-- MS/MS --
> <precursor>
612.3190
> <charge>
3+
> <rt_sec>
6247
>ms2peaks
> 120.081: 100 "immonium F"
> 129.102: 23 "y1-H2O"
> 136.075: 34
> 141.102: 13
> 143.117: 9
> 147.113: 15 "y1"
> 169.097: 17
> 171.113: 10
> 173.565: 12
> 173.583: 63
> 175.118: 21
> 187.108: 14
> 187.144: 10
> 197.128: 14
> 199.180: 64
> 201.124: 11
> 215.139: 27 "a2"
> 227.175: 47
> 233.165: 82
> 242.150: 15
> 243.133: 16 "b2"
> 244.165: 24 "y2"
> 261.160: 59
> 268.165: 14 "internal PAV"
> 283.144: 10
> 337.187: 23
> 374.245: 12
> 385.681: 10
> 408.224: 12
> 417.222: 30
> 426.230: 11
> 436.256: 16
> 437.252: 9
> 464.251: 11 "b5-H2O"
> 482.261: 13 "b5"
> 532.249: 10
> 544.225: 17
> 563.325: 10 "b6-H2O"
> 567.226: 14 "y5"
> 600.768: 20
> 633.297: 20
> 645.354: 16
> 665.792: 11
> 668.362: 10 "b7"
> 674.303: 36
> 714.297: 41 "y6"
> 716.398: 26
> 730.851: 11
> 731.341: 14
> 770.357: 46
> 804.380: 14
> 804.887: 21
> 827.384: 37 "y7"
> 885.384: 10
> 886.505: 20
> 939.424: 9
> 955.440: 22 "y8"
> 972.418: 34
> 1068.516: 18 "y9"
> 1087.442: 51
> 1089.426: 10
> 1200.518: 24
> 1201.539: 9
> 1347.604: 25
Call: ELAPAVSVLQLFC[Methylthio]SSPK, 99%
Elemental formula: C82H135N19O24S2
Calculated mass: 1833.9369 Da
Mass error: -0.9 ppm
Intensity explained: 27%
Observed mass: 1833.935 Da
Residues the ladder does not order: E1-L2, A3-A5, V6-S7, C13-S15

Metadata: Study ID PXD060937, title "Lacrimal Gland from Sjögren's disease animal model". The sample comes from Mus musculus. Sample conditions: material: lacrimal gland; strain: BALB/c; health: healthy control; time: 38 weeks of age; extract: urea lysate, S-Trap tryptic digest. Digestion was done with trypsin. Mass spectrometer: Orbitrap Fusion ETD. Fragmentation method: HCD.